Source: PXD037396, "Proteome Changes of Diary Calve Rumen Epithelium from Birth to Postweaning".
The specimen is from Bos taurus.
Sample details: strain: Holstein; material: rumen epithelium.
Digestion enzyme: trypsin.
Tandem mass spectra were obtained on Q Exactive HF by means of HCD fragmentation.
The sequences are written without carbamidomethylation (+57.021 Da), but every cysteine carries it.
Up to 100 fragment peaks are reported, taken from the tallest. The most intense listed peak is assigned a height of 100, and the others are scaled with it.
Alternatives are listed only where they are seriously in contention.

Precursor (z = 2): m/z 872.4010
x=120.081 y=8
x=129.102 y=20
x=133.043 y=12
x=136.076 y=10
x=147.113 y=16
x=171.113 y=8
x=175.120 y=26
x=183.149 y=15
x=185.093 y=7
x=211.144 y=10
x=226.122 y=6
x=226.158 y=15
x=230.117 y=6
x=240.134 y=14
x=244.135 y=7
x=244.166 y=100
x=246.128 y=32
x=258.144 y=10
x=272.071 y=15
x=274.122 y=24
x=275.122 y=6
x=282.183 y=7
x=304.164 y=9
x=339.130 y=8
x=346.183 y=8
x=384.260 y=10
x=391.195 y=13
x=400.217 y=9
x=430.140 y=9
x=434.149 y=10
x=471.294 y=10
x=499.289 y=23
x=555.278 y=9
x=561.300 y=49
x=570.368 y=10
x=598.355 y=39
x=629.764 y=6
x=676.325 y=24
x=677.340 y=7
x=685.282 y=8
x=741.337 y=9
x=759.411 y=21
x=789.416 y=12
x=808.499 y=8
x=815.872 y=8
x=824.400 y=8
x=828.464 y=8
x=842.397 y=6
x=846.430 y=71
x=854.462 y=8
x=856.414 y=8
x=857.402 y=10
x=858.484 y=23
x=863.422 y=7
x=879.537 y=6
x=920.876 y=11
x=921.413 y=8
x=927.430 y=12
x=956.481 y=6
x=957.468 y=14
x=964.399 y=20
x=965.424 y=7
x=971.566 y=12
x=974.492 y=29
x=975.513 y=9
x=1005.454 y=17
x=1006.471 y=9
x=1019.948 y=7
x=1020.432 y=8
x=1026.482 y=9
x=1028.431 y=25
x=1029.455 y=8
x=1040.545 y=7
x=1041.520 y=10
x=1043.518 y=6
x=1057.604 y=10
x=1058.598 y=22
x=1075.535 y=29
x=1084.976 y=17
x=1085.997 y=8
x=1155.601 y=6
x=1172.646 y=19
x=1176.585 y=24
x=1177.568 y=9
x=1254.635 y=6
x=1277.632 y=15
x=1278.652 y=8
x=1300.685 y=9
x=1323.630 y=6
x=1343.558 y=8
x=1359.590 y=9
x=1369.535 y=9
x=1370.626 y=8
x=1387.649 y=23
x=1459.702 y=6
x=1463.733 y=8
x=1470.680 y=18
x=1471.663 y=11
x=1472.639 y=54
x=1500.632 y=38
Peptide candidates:
1) ICSEDIECSGLTIPK and a sodium ion in place of a proton (+21.982 Da), position not fixed by the fragments (confidence 40%)
Peak assignments:
y1: 147.113
y2: 244.166
y9: 1026.482
y13: 1470.680
b2: 274.122
b13: 1500.632
y1-H2O: 129.102
b12-H2O: 1369.535
a2: 246.128
a13: 1472.639
C(cam) immonium: 133.043